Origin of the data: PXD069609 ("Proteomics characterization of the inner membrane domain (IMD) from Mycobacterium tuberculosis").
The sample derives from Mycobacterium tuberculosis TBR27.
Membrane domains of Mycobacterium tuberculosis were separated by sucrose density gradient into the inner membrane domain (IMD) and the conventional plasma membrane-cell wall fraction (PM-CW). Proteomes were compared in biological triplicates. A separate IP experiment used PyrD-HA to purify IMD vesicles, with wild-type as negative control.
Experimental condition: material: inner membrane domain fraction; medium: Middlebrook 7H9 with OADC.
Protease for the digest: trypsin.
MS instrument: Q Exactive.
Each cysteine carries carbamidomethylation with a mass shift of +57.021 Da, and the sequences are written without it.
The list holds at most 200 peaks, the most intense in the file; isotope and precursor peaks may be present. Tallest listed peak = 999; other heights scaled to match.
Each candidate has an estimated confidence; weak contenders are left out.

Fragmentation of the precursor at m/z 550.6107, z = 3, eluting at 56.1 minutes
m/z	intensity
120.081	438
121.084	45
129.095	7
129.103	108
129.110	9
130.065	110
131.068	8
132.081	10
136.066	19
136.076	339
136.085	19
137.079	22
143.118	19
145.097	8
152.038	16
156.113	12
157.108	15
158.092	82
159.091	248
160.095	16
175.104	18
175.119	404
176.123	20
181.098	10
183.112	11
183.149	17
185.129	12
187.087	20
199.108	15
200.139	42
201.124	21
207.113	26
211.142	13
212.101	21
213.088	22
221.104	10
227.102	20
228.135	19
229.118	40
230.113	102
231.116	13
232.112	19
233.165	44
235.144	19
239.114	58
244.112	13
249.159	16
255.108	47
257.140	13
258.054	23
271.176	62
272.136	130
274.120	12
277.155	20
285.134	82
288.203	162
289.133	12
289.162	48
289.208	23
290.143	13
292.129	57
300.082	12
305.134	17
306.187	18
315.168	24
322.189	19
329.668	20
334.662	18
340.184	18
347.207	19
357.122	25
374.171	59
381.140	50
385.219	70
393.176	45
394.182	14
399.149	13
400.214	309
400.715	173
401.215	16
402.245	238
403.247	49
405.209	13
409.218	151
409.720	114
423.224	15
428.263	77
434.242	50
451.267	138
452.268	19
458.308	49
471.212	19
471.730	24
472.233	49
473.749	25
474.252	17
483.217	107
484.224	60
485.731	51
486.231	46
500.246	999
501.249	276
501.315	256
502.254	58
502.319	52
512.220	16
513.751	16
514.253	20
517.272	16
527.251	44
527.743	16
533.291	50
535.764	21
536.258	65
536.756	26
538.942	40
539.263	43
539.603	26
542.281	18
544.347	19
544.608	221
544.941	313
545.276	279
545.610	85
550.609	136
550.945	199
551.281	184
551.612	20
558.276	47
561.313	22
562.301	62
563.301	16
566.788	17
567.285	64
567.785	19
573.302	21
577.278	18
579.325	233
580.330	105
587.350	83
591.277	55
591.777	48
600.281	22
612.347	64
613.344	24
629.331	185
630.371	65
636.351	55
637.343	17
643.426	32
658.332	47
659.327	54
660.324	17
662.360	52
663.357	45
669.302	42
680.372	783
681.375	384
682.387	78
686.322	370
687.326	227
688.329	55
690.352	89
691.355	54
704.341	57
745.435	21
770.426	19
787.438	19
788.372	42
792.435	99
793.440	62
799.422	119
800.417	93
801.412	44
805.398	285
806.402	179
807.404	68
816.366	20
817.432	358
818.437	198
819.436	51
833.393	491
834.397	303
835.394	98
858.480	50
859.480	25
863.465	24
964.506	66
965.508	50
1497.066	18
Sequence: RDIDWFHTQYLR - near certain
Calculated monoisotopic mass: 1648.8110 Da | Explained intensity: 78% | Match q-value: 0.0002 | From protein: Carboxylic ester hydrolase LipN (lipN, P95125) | Residues: 272-283 | Species: Mycobacterium tuberculosis | Measured neutral mass: 1648.810 Da
Ion assignments:
- 500.246: b4
- 680.372: y5
- 833.393: b6
- 120.081: immonium F
- 175.119: y1
- 681.375: y5 isotope
- 686.322: b5
- 817.432: y6
- 136.076: immonium Y
- 544.941: precursor-H2O+++ isotope
- 400.214: y6-H2O++
- 834.397: b6 isotope
- 805.398: a6
- 545.276: precursor-H2O+++ 2nd isotope
- 501.249: b4 isotope
- 159.091: immonium W
- 579.325: y4
- 687.326: b5 isotope
- 544.608: precursor-H2O+++
- 550.945: precursor+++ isotope
- 818.437: y6 isotope
- 551.281: precursor+++ 2nd isotope
- 806.402: a6 isotope
- 400.715: y6-H2O++ isotope
- 288.203: y2
- 409.218: y6++
- 451.267: y3
- 550.609: precursor+++
- 272.136: b2
- 799.422: y6-H2O
- 409.720: y6++ isotope
- 483.217: b4-NH3
- 580.330: y4 isotope
- 230.113: int TQ
- 835.394: b6 2nd isotope
- 800.417: y6-H2O isotope
- 545.610: precursor-H2O+++ 3rd isotope
- 285.134: int FH
- 158.092: y1-NH3
- 682.387: y5 2nd isotope
- 385.219: b3
- 807.404: a6 2nd isotope
- 964.506: y7
- 536.258: b8++
- 567.285: y8-NH3++
- 562.301: y4-NH3
- 271.176: y2-NH3
- 484.224: b4-NH3 isotope
- 239.114: int HT
- 502.254: b4 2nd isotope
- 292.129: int QY
- 591.277: b9-H2O++
- 688.329: b5 2nd isotope
- 662.360: y5-H2O
- 819.436: y6 2nd isotope
- 485.731: b7++
- 965.508: y7 isotope
- 434.242: y3-NH3
- 591.777: b9-H2O++ isotope
- 658.332: a5
- 255.108: b2-NH3
- 486.231: b7++ isotope
- 393.176: int TQY
- 663.357: y5-H2O isotope
- 121.084: immonium F isotope
- 801.412: y6-H2O 2nd isotope
- 527.251: b8-H2O++
- 669.302: b5-NH3
- 229.118: int DI
- 536.756: b8++ isotope
- 473.749: y7-H2O++
- 289.208: y2 isotope
- 600.281: b9++
- 137.079: immonium Y isotope
- 561.313: y4-H2O
- 212.101: int TQ-H2O
- 201.124: int DI-CO
- 176.123: y1 isotope
- 816.366: b6-NH3
- 277.155: int YL
- 551.612: precursor+++ 3rd isotope
- 567.785: y8-NH3++ isotope
- 471.212: int WFH
- 452.268: y3 isotope
- 334.662: b5-H2O++
- 474.252: y7-H2O++ isotope
- 566.788: y8-H2O++
- 160.095: immonium W isotope
- 527.743: b8-NH3++
- 563.301: y4-NH3 isotope
- 401.215: y6-H2O++ 2nd isotope
- 249.159: int YL-CO
- 157.108: y1-H2O
- 394.182: int TQY isotope
- 231.116: int TQ isotope
- 405.209: int QYL
- 257.140: int FH-CO
- 221.104: int HT-H2O
- 129.110: immonium R